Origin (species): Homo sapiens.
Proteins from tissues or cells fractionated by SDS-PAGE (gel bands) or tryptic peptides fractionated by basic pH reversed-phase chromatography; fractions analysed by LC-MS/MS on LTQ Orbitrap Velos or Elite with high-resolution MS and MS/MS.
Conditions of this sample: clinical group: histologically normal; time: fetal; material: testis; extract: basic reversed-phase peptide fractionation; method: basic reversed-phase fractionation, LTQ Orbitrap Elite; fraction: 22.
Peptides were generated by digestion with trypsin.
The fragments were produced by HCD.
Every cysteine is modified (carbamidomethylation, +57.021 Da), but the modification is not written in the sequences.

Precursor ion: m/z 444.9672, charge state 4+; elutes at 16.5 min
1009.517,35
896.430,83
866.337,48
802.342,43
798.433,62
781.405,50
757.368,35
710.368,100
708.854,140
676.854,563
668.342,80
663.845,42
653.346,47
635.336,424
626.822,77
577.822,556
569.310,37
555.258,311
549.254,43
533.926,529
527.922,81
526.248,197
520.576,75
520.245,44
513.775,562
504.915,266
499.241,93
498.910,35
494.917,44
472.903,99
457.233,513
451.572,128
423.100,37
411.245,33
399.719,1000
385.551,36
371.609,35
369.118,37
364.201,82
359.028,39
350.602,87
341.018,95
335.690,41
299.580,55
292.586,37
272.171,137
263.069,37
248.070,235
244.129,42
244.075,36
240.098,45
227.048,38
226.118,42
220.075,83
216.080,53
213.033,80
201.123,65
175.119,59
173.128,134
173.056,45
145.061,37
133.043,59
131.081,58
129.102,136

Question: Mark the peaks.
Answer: y1 (175.119); y2 (272.171); y6++ (335.690); y7++ (364.201); y8 (798.433); y8++ (399.719); y9++ (457.233); y10++ (513.775); y11++ (577.822); y11+++ (385.551); y12++ (635.336); y13++ (708.854); y13+++ (472.903); y14+++ (526.248); y15+++ (555.258); b2 (201.123); y3-NH3 (411.245); y6-NH3 (653.346); y7-NH3 (710.368); y8-NH3 (781.405); y9-NH3 (896.430); y10-NH3 (1009.517); y11-NH3++ (569.310); y12-NH3++ (626.822); y13-CH4SO++ (676.854); a2 (173.128); internal SC-CO (220.075); internal DK (244.129); internal SC (248.070); internal M(ox)D (263.069); internal CM(ox)D (423.100); Imm-C(cam) (133.043)

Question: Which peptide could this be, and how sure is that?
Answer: ISCM(ox)DKLDAGGGQRPR (secure)

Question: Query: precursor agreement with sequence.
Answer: Error in ppm: -0.6 (calculated m/z 444.9674).